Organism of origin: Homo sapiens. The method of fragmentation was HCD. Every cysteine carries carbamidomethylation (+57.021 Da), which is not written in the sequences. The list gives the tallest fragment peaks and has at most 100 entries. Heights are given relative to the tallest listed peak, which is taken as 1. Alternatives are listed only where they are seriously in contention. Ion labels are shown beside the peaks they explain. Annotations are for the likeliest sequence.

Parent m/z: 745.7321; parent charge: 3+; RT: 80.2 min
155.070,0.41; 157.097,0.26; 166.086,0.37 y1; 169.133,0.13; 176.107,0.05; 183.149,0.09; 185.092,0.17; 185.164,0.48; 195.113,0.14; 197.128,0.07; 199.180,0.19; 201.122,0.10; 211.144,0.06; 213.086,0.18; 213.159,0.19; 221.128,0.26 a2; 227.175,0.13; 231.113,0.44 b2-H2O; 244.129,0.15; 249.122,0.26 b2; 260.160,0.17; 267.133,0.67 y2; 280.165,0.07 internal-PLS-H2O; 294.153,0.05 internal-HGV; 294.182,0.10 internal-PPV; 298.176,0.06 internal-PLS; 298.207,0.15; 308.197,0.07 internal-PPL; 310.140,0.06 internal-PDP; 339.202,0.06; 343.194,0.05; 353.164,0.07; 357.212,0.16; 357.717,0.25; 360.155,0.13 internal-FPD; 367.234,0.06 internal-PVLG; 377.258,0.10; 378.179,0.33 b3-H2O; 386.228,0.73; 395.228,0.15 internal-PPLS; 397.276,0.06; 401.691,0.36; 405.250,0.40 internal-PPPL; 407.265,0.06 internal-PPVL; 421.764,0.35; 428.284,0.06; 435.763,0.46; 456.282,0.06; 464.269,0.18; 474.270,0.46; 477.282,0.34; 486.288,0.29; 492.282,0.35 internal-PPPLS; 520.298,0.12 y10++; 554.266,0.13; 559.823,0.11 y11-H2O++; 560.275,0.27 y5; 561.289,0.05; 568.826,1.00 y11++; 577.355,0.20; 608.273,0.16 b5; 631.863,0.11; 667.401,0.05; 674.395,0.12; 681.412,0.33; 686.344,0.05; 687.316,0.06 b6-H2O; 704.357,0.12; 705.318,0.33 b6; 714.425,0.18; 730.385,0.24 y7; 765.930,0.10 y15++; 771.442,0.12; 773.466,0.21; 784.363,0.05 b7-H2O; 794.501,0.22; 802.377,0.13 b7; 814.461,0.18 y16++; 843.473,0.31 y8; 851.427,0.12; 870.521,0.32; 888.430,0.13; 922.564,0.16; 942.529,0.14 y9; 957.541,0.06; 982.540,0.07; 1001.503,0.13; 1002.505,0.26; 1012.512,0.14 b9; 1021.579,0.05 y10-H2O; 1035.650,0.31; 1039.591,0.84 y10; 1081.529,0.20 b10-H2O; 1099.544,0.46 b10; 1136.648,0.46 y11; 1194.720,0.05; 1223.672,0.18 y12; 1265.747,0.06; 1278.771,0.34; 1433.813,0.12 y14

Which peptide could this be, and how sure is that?
#1 FTFPDPPPLSPPVLGLHGVTF	99%

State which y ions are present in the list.
y1, y2, y5, y7, y8, y9, y10, y11, y12, y14, y15 and y16.

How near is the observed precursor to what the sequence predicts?
With a calculated m/z of 745.7331, the error comes to -1.4 ppm.

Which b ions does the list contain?
b2, b5, b6, b7, b9 and b10.